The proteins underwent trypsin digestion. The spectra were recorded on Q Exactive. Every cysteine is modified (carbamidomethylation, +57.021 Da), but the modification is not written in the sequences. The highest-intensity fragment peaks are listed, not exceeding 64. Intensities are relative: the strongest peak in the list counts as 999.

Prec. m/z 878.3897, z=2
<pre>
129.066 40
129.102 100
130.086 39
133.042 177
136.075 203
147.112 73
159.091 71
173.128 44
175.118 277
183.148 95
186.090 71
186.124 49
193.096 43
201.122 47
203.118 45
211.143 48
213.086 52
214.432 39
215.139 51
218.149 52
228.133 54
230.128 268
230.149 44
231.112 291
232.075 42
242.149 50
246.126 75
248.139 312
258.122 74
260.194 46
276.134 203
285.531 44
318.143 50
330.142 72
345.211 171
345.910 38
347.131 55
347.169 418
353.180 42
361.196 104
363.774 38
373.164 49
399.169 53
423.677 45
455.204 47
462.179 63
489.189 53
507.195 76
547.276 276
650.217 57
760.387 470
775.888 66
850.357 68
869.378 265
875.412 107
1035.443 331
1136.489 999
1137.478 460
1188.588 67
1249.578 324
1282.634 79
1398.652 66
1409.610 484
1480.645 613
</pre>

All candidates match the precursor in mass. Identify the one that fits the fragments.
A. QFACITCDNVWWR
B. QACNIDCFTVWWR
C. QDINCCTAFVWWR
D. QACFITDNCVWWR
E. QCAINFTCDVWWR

Option: A; peptide: QFACITCDNVWWR.

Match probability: 0.99
Peaks accounted for: immonium C(cam) at 133.042, immonium W at 159.091, y1 at 175.118, internal-IT at 215.139, internal-AC at 232.075, a2 at 248.139, b2-H2O at 258.122, b2 at 276.134, b3-NH3 at 330.142, b3 at 347.169, y2 at 361.196, internal-WW at 373.164, b4-H2O at 489.189, b4 at 507.195, y3 at 547.276, y5 at 760.387, parent-H2O++ at 869.378, y6 at 875.412, y7 at 1035.443, y8 at 1136.489, y9 at 1249.578, y10 at 1409.610, y11 at 1480.645